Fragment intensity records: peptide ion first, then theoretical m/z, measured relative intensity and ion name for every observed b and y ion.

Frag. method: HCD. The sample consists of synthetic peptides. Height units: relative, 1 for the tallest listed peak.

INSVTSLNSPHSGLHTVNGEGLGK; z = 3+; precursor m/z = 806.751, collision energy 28
147.11 = 0.06 [y1]; 159.11 = 0.03 [y3(2+)]; 204.13 = 0.04 [y2]
228.13 = 0.43 [b2]; 315.17 = 0.33 [b3]; 374.24 = 0.09 [y4]
515.28 = 0.08 [b5]; 560.30 = 0.04 [y6]; 602.31 = 0.06 [b6]
674.35 = 0.05 [y7]; 703.36 = 0.06 [y14(2+)]; 751.89 = 0.28 [y15(2+)]
773.42 = 0.07 [y8]; 795.41 = 0.30 [y16(2+)]; 852.43 = 0.38 [y17(2+)]
874.46 = 0.10 [y9]; 908.97 = 0.29 [y18(2+)]; 952.48 = 0.44 [y19(2+)]
1003.01 = 1.00 [y20(2+)]; 1011.52 = 0.10 [y10]; 1052.54 = 0.23 [y21(2+)]
1096.06 = 0.40 [y22(2+)]; 1153.08 = 0.14 [y23(2+)]; 1268.66 = 0.07 [y13]

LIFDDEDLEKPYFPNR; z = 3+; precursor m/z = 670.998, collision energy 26
175.12 = 0.02 [y1]; 227.18 = 0.34 [b2]; 374.24 = 0.01 [b3]
386.21 = 0.04 [y3]; 397.20 = 0.03 [y6(2+)]; 461.25 = 0.02 [y7(2+)]
525.77 = 0.01 [y8(2+)]; 533.28 = 0.02 [y4]; 582.31 = 0.02 [y9(2+)]
604.30 = 0.02 [b5]; 639.83 = 0.03 [y10(2+)]; 704.35 = 0.04 [y11(2+)]
761.86 = 0.08 [y12(2+)]; 793.40 = 0.17 [y6]; 819.38 = 0.15 [y13(2+)]
892.91 = 1.00 [y14(2+)]; 921.49 = 0.03 [y7]; 949.45 = 0.08 [y15(2+)]
1050.54 = 0.02 [y8]

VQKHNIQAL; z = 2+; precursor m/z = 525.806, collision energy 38
132.10 = 1.00 [y1]; 203.14 = 0.64 [y2]; 228.13 = 0.52 [b2]
304.17 = 0.23 [b5(2+)]; 360.71 = 0.20 [b6(2+)]; 424.74 = 0.43 [b7(2+)]
460.26 = 0.27 [b8(2+)]; 476.27 = 0.11 [y8(2+)]; 493.29 = 0.18 [b4]
607.33 = 0.37 [b5]; 720.42 = 0.32 [b6]; 823.48 = 0.20 [y7]
848.47 = 0.16 [b7]

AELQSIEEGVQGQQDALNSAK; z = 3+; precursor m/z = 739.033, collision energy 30
147.11 = 0.30 [y1]; 201.09 = 0.61 [b2]; 218.15 = 0.14 [y2]
305.18 = 0.24 [y3]; 314.17 = 0.15 [b3]; 419.22 = 0.43 [y4]
442.23 = 0.17 [b4]; 529.26 = 0.22 [b5]; 532.31 = 0.20 [y5]
580.29 = 0.26 [y11(2+)]; 603.35 = 0.30 [y6]; 642.35 = 0.15 [b6]
718.37 = 0.67 [y7]; 771.39 = 0.10 [b7]; 846.43 = 0.72 [y8]
957.45 = 0.39 [b9]; 974.49 = 0.13 [y9]; 1031.51 = 1.00 [y10]
1159.57 = 0.24 [y11]